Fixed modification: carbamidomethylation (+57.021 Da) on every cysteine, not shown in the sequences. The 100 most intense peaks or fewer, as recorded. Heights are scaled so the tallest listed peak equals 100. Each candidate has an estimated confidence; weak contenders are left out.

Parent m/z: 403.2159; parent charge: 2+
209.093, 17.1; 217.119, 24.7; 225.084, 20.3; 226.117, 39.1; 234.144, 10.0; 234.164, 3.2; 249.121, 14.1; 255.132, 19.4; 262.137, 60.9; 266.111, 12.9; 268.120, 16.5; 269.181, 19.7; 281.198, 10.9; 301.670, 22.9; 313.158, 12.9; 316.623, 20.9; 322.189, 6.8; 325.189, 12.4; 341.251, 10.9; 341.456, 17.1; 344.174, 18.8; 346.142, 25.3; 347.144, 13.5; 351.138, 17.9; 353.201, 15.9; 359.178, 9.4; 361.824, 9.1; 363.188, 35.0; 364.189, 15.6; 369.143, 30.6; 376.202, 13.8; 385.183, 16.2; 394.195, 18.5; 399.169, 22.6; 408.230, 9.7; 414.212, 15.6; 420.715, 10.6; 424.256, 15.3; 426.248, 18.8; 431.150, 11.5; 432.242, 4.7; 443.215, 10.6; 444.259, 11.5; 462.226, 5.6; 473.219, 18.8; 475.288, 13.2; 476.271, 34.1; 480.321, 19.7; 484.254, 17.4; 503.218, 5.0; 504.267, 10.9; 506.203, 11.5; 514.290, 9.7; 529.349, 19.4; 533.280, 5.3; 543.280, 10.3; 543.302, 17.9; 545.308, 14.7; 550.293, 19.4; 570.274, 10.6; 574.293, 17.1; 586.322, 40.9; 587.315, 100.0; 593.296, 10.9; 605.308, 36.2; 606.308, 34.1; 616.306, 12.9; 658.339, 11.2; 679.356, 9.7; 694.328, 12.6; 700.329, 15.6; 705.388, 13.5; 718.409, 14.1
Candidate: SLEITDK
Reliability: 0.90
PTMs: none
Theoretical neutral mass: 804.4229 Da
Precursor mass error: -7.0 ppm
Share of listed intensity explained: 15%
Backbone bonds with an ion: 5 of 6
Neutral mass: 804.417 Da
Peak annotations:
y2	262.137
y3	363.188
y4	476.271
y5	605.308
y6	718.409
y3 M+1	364.189

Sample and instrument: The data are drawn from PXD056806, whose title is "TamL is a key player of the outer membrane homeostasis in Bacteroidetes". The sample material stems from Flavobacterium johnsoniae. Conditions of this sample: medium: CYE medium. The protein sample was treated with trypsin for digestion. These spectra were measured on timsTOF Pro.